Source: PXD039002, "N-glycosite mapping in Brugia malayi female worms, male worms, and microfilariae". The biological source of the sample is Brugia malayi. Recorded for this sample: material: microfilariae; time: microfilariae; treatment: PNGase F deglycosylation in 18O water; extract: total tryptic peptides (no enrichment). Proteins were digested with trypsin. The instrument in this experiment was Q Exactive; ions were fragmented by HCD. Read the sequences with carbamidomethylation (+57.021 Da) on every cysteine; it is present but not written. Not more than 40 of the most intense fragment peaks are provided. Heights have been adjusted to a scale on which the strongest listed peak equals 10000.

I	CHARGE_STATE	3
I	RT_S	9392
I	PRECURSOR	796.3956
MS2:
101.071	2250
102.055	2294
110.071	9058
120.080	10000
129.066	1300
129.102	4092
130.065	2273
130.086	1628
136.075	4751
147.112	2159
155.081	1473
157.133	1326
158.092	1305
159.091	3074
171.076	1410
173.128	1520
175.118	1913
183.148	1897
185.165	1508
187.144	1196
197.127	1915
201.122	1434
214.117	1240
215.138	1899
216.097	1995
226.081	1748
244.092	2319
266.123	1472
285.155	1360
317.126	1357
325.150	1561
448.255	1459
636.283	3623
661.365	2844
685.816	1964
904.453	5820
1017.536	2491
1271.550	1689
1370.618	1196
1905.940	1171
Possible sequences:
- NTQEFHQLASDVINEVNAMVK, strong
Molecular formula: C102H163N29O35S | Calculated monoisotopic mass: 2386.1587 Da | Precursor error: +2.6 ppm | Share of listed intensity explained: 66% | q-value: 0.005 | Species: Brugia malayi | Precursor neutral mass: 2386.165 Da | Residues whose order the peaks leave open: N1-T2, Q3-D11, N14-E15, V16-N17, A18-V20
Interpreted peaks: 120.08: imm F | 110.07: imm H | 904.45: y8+ | 129.10: y1-H2O+ | 636.28: b11++ | 661.37: y6+ | 1017.54: y9+ | 244.09: internal-NE | 102.06: imm E | 101.07: imm Q | 147.11: y1+ | 216.10: b2+ | 685.82: b12++ | 226.08: internal-NE-H2O | 1271.55: b11+ | 130.09: y1-NH3+ | 266.12: internal-HQ | 448.26: y4+ | 285.16: internal-VNA | 317.13: internal-NAM | 214.12: internal-VN | 1370.62: b12+